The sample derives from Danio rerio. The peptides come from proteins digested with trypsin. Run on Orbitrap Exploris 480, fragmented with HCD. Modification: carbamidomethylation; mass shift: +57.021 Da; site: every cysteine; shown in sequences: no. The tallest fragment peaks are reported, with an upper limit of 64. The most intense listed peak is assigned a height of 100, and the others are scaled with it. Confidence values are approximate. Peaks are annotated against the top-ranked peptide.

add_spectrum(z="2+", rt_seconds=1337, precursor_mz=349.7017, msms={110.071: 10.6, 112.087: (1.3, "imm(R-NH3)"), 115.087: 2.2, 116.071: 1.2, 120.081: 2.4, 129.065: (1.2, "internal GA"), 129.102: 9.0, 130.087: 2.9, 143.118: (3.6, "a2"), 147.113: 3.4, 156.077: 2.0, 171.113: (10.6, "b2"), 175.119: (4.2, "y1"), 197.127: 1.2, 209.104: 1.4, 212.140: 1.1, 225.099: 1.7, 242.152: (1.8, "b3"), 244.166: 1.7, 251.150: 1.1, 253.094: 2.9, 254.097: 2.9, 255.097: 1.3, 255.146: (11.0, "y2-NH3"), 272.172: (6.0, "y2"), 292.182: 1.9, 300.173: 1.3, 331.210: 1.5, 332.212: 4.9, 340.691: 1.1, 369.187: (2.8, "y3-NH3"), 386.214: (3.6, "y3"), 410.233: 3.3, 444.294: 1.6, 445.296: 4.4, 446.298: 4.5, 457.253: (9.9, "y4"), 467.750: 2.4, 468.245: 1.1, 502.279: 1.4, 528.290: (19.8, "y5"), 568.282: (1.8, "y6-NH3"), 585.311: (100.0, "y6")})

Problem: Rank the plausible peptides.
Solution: IGAANPR
Confidence: very strong

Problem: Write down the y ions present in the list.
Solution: y1, y2, y3, y4, y5 and y6.

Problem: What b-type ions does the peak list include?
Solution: b2 and b3.